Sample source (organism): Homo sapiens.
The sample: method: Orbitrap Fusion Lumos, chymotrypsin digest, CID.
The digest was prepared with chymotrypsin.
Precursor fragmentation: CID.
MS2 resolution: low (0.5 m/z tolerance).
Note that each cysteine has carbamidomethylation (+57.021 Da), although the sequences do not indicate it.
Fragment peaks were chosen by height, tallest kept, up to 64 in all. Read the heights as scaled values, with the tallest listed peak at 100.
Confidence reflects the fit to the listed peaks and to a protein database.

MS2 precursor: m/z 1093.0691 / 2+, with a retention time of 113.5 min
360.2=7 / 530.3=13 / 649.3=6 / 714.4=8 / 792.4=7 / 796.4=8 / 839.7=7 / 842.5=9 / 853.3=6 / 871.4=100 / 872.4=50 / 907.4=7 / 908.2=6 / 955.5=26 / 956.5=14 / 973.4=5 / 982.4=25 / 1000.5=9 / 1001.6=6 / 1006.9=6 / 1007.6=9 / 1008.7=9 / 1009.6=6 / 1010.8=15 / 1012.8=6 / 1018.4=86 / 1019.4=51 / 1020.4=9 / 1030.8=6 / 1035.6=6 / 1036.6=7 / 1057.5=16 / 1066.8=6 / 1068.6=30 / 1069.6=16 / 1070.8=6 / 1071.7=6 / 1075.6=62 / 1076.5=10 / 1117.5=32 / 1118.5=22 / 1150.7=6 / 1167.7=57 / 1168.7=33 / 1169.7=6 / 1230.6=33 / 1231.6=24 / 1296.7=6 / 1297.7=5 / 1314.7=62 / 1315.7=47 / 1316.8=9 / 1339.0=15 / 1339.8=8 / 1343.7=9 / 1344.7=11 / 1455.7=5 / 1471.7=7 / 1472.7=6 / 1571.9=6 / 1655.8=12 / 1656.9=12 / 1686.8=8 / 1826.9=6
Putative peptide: TAAQKDVQIIVFPEDGIHGF, high
Formula: C100H153N25O30
Calculated monoisotopic mass: 2184.1215 Da
Precursor mass error: +1.0 ppm
Share of listed intensity explained: 75%
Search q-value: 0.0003
Species: Homo sapiens
Neutral mass: 2184.124 Da
Stretches of unproven order: T1-Q4, K5-V7, P13-D15, G16-I17
Fragment matches:
871.4,y8
1018.4,y9
1314.7,b12
1167.7,b11
1019.4,y9 13C
872.4,y8 13C
1315.7,b12 13C
1168.7,b11 13C
1230.6,y11
1117.5,y10
1068.6,b10
955.5,b9
982.4,b18^2+
1231.6,y11 13C
1118.5,y10 13C
1069.6,b10 13C
1010.8,b19^2+
956.5,b9 13C
530.3,y5
1656.9,b15 13C
1655.8,b15
1000.5,y9-H2O
1343.7,y12
842.5,b8
714.4,b7
907.4,y16^2+
1471.7,y13
360.2,y3
853.3,y8-H2O
1472.7,y13 13C
1296.7,b12-H2O
1150.7,b11-NH3
1001.6,y9-H2O 13C